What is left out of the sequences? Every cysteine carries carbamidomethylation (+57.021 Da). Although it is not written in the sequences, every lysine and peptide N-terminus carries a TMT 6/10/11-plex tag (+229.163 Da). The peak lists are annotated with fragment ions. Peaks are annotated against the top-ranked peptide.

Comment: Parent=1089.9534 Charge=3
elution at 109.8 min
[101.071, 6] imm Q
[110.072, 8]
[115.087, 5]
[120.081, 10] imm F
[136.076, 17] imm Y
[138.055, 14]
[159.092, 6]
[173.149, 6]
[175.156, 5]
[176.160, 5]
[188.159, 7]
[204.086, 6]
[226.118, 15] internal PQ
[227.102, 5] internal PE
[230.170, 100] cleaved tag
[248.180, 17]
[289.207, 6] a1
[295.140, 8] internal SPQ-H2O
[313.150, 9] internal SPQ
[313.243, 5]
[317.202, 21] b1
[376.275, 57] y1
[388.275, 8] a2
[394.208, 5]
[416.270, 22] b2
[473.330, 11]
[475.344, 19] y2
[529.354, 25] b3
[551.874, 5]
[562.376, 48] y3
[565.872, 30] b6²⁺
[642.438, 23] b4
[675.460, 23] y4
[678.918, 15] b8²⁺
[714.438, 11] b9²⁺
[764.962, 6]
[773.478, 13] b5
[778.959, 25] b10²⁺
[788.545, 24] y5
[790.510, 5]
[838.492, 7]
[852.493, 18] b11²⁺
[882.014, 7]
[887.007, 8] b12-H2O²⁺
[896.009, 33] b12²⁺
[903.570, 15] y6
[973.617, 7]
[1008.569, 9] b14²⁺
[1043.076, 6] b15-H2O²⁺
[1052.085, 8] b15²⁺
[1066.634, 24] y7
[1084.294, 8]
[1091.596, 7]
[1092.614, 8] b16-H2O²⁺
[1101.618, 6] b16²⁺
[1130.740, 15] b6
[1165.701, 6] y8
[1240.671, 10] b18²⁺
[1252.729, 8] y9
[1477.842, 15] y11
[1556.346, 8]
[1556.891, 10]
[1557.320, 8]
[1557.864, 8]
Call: SVLLMKPEAEFSPQSVYN(deam)LLSVK (prob. 99%)
Modified residues: deamidation on N18 | Explained intensity: 80% | Bond coverage: 20 of 22 | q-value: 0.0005 | From protein: Pregnancy zone protein (LOC506828, F1MJK3) | Neutral mass: 3266.838 Da | Order not shown by the fragments: P7-E8, P13-Q14

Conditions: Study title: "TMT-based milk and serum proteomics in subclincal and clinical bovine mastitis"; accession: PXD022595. The sample was prepared from Bos taurus. Sample details: material: serum. Proteolysis was carried out with trypsin. Data acquired on Q Exactive.